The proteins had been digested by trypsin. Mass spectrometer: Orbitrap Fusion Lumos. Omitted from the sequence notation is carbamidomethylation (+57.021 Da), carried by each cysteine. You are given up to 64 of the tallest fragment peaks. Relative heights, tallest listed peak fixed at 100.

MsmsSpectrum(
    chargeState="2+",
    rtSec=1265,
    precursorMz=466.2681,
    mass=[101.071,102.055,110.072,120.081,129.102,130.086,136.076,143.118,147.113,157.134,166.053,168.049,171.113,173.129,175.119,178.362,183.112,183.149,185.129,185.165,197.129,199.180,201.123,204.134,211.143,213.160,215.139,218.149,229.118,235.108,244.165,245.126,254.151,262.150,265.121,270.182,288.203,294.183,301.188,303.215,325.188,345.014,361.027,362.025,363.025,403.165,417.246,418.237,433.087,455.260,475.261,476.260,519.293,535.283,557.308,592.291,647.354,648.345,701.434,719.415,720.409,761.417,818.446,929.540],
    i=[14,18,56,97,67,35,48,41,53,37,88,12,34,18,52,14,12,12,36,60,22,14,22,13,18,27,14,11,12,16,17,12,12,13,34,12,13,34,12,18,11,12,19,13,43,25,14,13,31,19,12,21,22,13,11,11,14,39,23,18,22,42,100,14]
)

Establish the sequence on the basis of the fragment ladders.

Precursor record: m/z 466.2681 | charge 2+ | neutral mass 930.522 Da.

y ladder as read from the C-terminus, with water plus a proton (19.018) as the base:
y1 147.113: +128.095 = K
y? 519.293: +372.180 = a gap (residues unknown)
y? 648.345: +129.052 = E
y? 761.417: +113.072 = L/I
y? 818.446: +57.029 = G
How far from the last y ion to MH+? 113.08 = L/I

Partial sequence: LGLE[372.180 Da]K. Leu and Ile weigh the same, so both are written L.

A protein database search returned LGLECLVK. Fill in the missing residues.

C(+57.02)LV accounts for the 372.180 gap (calc. 372.183).
Calculated mass 930.521 Da; observed 930.522 Da.

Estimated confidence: confident
Peak labels: 102.055 = immonium E, 129.102 = y1-H2O+, 130.086 = y1-NH3+, 143.118 = a2+, 147.113 = y1+, 171.113 = b2+, 403.165 = internal LEC, 519.293 = y4+, 648.345 = y5+, 761.417 = y6+, 818.446 = y7+